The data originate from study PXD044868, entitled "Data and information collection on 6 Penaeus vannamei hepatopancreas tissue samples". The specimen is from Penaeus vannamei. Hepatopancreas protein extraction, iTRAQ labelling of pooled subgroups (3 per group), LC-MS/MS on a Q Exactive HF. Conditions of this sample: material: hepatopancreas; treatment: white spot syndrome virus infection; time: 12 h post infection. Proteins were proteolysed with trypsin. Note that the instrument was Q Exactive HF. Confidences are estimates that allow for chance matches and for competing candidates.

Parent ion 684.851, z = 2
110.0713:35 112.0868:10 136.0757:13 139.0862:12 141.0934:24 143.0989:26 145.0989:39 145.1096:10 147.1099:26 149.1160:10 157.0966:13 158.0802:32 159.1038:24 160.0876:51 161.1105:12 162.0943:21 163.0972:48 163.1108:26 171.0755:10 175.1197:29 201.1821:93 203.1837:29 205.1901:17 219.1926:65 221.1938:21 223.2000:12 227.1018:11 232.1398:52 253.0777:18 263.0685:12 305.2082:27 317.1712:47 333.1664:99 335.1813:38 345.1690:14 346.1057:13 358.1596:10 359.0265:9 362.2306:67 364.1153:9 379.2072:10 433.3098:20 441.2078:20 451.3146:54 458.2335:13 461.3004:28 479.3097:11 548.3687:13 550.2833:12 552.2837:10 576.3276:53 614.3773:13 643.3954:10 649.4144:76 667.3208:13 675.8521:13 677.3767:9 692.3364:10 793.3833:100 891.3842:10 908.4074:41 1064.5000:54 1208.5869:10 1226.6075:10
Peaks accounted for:
ion	m/z
y1 +R	175.1197
y2 +G	232.1398
y4 +PE	458.2335
y6 +FS	692.3364
y7 +T	793.3833
y8 +N[Deamidated]	908.4074
b1 +[iTRAQ8plex]-G	362.2306
b2 +V	461.3004
b3 +N[Deamidated]	576.3276
b4 +T	677.3767
y4-NH3	441.2078
y8-NH3	891.3842
a2	433.3098
precursor-H2O^2+	675.8521
imm(R-NH3)	112.0868
Candidate: [iTRAQ8plex]-GVN[Deamidated]TFSPEGR (confident, 99%)
Modifications: an iTRAQ 8-plex tag on the N-terminus and deamidation on N3
Monoisotopic mass: 1367.6988 Da
Explained intensity: 27%
Cleavages seen: 7 of 9
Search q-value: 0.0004
Observed mass: 1367.687 Da
Order not shown by the fragments: F5-S6, P7-E8